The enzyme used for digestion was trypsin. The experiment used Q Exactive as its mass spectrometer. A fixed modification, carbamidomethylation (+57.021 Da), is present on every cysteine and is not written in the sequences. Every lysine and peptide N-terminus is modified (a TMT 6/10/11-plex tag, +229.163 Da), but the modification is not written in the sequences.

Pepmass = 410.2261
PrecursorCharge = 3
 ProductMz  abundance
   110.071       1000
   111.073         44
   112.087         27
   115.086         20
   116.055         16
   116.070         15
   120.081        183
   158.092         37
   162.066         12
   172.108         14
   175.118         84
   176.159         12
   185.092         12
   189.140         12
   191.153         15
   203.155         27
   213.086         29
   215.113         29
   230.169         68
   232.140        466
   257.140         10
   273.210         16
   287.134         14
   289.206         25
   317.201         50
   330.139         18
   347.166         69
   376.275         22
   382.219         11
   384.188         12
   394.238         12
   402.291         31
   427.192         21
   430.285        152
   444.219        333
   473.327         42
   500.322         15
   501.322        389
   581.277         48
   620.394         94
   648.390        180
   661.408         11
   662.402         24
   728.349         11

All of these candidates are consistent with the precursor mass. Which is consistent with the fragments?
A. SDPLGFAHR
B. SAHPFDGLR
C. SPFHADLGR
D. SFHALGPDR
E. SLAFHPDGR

SLAFHPDGR, candidate E.

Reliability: 99%
Marked peaks: 175.118 -> y1, 232.140 -> y2, 347.166 -> y3, 444.219 -> y4, 581.277 -> y5, 728.349 -> y6, 317.201 -> b1, 430.285 -> b2, 501.322 -> b3, 648.390 -> b4, 158.092 -> y1-NH3, 215.113 -> y2-NH3, 330.139 -> y3-NH3, 427.192 -> y4-NH3, 289.206 -> a1, 402.291 -> a2, 473.327 -> a3, 620.394 -> a4, 185.092 -> internal PD-CO, 213.086 -> internal PD, 110.071 -> immonium H, 112.087 -> immonium R-NH3, 120.081 -> immonium F, 230.169 -> tag ion, 111.073 -> immonium H isotope